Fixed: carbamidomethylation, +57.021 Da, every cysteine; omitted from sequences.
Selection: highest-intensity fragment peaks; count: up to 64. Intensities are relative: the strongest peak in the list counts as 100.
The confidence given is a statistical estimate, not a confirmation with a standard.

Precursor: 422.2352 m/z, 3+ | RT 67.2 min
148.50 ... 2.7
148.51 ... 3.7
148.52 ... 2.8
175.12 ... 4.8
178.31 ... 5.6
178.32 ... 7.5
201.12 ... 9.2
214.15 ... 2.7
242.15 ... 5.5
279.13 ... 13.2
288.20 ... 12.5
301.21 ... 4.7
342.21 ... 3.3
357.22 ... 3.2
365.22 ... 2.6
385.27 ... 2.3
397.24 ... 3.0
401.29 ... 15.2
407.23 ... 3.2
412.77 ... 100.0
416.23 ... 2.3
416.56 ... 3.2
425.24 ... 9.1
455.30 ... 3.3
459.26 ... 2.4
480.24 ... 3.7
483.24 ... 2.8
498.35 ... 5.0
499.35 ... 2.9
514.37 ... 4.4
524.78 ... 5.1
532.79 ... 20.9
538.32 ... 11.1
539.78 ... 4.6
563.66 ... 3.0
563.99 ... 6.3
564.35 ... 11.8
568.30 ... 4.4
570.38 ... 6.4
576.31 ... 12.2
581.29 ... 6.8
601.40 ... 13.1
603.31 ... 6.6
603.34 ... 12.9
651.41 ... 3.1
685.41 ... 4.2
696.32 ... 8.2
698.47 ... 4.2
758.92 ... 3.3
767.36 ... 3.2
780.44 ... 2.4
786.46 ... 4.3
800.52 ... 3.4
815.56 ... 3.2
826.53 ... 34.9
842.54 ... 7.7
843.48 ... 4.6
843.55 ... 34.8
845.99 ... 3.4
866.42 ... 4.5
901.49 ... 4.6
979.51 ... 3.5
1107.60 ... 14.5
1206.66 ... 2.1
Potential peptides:
1. LSFDTDAVLKR, 0.99
Calculated monoisotopic mass: 1263.6823 Da | Intensity explained: 31% | Bond coverage: 10 of 10 | Residues whose order the peaks leave open: none
Peak labels: 175.12 y1 | 459.26 y8++ | 532.79 y9++ | 576.31 y10++ | 499.35 z4 | 570.38 z5 | 685.41 z6 | 786.46 z7 | 901.49 z8 | 524.78 z9++ | 568.30 z10++ | 201.12 b2 | 365.22 c3 | 480.24 c4 | 581.29 c5 | 696.32 c6 | 767.36 c7 | 866.42 c8 | 979.51 c9 | 1107.60 c10 | 342.21 y6-H2O++ | 288.20 z2+H | 401.29 z3+H | 416.23 precursor-H2O+++ | 416.56 precursor-H2O+++ M+1

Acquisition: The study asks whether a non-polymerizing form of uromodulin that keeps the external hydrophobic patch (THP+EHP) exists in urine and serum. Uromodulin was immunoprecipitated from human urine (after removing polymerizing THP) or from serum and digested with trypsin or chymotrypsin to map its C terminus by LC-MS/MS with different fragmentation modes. The sample: organism: Homo sapiens; method: Orbitrap Fusion Lumos, trypsin digest, EThcD. Digestion: trypsin. Fragmentation: EThcD.